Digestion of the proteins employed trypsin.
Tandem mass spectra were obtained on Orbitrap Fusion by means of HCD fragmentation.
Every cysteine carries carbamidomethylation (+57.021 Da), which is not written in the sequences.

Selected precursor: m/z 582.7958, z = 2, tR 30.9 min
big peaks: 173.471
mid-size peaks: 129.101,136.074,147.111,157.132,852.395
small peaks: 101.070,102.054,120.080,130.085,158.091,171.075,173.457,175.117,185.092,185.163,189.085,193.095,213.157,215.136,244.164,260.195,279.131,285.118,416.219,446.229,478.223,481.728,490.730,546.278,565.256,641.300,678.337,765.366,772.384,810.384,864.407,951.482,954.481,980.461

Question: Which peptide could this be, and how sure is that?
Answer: {"AIQSSLSSSER": "99%"}

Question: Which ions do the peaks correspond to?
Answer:
  101.07 Q immonium
  102.05 E immonium
  157.13 a2
  158.09 y1-NH3
  175.12 y1
  478.22 y4
  481.73 y9-H2O 2+
  490.73 y9 2+
  565.26 y5
  678.34 y6
  765.37 y7
  852.40 y8
  980.46 y9

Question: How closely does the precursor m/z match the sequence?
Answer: A theoretical m/z of 582.7964 puts the error at -1.0 ppm.

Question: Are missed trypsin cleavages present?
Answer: No missed sites.

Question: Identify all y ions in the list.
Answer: y1, y4, y5, y6, y7, y8 and y9.

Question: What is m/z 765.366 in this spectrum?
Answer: m/z: 765.366 | Ion: y7 | Description: the last 7 residues (SLSSSER), charge 1+